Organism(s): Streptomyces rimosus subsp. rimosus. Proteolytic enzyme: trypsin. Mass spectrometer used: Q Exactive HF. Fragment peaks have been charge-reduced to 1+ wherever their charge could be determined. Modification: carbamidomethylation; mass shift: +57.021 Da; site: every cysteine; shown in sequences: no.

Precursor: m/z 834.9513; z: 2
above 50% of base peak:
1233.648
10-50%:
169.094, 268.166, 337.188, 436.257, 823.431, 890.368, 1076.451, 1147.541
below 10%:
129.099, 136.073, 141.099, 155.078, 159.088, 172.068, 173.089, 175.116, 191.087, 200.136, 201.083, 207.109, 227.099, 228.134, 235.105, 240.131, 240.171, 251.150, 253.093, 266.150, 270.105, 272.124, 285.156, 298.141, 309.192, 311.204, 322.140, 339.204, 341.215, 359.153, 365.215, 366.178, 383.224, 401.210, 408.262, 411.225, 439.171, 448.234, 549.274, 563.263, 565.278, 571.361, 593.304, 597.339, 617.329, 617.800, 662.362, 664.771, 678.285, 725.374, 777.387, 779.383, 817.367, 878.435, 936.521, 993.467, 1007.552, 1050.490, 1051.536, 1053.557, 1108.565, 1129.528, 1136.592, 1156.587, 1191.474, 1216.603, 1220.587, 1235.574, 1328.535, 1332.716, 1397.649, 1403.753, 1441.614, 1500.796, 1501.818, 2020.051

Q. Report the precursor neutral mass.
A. In daltons, 1667.888, from (m/z − 1.00728) × 2.

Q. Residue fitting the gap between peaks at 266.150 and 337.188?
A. Subtraction gives 71.038, which matches the residue mass of alanine (A) (71.037).

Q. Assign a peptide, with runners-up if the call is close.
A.
  PAPAVPEALPEPVPER [99%]

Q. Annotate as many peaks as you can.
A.
| m/z | ion |
|---|---|
| 1233.648 | y11 |
| 169.094 | b2 |
| 337.188 | b4 |
| 268.166 | internal PAV |
| 823.431 | y7 |
| 436.257 | b5 |
| 408.262 | a5 |
| 1332.716 | y12 |
| 175.116 | y1 |
| 597.339 | y5 |
| 1007.552 | y9 |
| 266.150 | b3 |
| 298.141 | internal PEA |
| 1500.796 | y14 |
| 936.521 | y8 |
| 617.329 | y11 2+ |
| 411.225 | internal PEAL |
| 1136.592 | y10 |
| 309.192 | a4 |
| 339.204 | internal APAV |
| 1403.753 | y13 |
| 401.210 | y3 |

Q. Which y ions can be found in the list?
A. y1, y3, y5, y7, y8, y9, y10, y11, y12, y13 and y14.